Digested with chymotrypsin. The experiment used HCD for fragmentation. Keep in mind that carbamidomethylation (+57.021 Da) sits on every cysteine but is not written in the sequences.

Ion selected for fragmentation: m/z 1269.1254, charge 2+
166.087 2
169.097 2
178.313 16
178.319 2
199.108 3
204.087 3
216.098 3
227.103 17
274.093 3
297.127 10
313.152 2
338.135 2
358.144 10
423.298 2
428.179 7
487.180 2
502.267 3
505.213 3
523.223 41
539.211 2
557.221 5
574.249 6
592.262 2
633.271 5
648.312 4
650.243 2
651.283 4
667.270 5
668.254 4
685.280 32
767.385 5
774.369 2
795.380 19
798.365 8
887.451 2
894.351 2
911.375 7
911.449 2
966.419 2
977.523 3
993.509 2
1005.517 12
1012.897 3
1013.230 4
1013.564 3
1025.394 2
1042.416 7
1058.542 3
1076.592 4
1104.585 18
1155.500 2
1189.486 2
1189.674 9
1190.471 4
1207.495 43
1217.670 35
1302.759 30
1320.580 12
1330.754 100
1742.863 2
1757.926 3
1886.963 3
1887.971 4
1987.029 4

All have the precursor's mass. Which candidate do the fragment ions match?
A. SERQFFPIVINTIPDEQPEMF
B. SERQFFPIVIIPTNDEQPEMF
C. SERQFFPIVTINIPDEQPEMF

Candidate B, SERQFFPIVIIPTNDEQPEMF. Matched b and y ions by option: 13 for A, 15 for B and 11 for C.

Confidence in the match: 0.99
Interpreted peaks:
1330.754,b11
1207.495,y10
523.223,y4
1217.670,b10
685.280,PTNDEQ internal
1302.759,a11
795.380,b6
1104.585,b9
227.103,PE internal
1005.517,b8
1320.580,y11
358.144,PEM internal
297.127,y2
1189.674,a10
428.179,PTND internal
557.221,PTNDE internal
633.271,y5-18
767.385,a6
648.312,b5
1887.971,b16 isotope
1190.471,y10-17
651.283,y5
1076.592,a9
199.108,PT internal
977.523,a8
1886.963,b16
216.098,TN internal
505.213,y4-18
1757.926,b15
423.298,PIVI internal
1189.486,y10-18
166.087,y1
1742.863,y15
487.180,NDEQ internal
313.152,PTN internal